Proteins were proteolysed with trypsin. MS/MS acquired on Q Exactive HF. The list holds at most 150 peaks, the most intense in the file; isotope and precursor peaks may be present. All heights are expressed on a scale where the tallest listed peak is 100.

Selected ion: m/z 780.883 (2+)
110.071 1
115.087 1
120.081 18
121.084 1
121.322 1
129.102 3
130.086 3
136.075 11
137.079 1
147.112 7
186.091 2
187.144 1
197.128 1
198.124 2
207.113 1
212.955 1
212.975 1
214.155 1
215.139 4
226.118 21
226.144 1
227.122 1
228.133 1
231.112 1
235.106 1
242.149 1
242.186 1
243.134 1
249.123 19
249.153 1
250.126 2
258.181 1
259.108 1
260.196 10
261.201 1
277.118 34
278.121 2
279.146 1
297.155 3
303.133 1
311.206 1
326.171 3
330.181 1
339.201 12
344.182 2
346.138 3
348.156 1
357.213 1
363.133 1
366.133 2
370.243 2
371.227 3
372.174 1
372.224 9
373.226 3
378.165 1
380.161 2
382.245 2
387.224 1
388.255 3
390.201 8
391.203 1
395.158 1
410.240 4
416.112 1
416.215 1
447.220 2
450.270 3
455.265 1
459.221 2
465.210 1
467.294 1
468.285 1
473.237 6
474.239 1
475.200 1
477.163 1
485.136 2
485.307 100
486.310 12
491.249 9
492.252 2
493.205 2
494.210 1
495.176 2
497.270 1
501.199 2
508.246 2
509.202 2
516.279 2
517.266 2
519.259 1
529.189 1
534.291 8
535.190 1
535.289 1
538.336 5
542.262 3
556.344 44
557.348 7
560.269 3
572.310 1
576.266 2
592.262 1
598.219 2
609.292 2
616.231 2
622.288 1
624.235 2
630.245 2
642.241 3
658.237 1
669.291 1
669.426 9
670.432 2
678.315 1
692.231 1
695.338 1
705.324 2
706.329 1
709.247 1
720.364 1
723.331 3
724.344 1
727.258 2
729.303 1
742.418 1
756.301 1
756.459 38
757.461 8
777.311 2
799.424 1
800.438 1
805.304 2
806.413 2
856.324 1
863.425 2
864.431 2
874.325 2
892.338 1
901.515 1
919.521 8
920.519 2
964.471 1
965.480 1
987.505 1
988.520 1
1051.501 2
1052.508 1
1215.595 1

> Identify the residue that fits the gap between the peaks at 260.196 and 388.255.
The interval measures 128.059 and matches glutamine (Q), residue mass 128.059.

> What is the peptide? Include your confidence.
FELTC(triox)YSLAPQIK
Conf.: 0.90

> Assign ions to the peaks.
120.081 imm(F) | 121.084 imm(F) isotope | 129.102 y1-18 | 130.086 y1-17 | 136.075 imm(Y) | 137.079 imm(Y) isotope | 147.112 y1 | 187.144 int(LT-28) | 197.128 int(LT-18) | 198.124 int(PQ-28) | 214.155 int(QI-28) | 215.139 int(LT) | 226.118 int(PQ) | 227.122 int(PQ) isotope | 242.149 int(QI) | 242.186 y2-18 | 243.134 int(EL) | 249.123 a2 | 250.126 a2 isotope | 259.108 b2-18 | 260.196 y2 | 261.201 y2 isotope | 277.118 b2 | 278.121 b2 isotope | 297.155 int(APQ) | 326.171 int(ELT-18) | 339.201 int(PQI) | 344.182 int(ELT) | 366.133 int(LTC(triox)) | 370.243 y3-18 | 371.227 y3-17 | 388.255 y3 | 390.201 b3 | 391.203 b3 isotope | 410.240 int(LAPQ) | 416.112 int(TC(triox)Y) | 467.294 y4-18 | 468.285 y4-17 | 473.237 b4-18 | 474.239 b4-18 isotope | 485.307 y4 | 486.310 y4 isotope | 491.249 b4 | 492.252 b4 isotope | 495.176 int(ELTC(triox)) | 556.344 y5 | 557.348 y5 isotope | 624.235 b5-18 | 642.241 b5 | 669.426 y6 | 670.432 y6 isotope | 756.459 y7 | 757.461 y7 isotope | 777.311 a6 | 805.304 b6 | 874.325 b7-18 | 892.338 b7 | 901.515 y8-18 | 919.521 y8 | 920.519 y8 isotope

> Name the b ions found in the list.
b2, b3, b4, b5, b6 and b7.

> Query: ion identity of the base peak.
Identity of m/z 485.307: y4 - the last 4 residues (PQIK), charge 1+.

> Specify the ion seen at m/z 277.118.
The ion b2 accounts for m/z 277.118: the first 2 residues (FE), charge 1+.

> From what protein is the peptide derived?
Argininosuccinate synthase (ASS1, P14568), residues 128 to 140.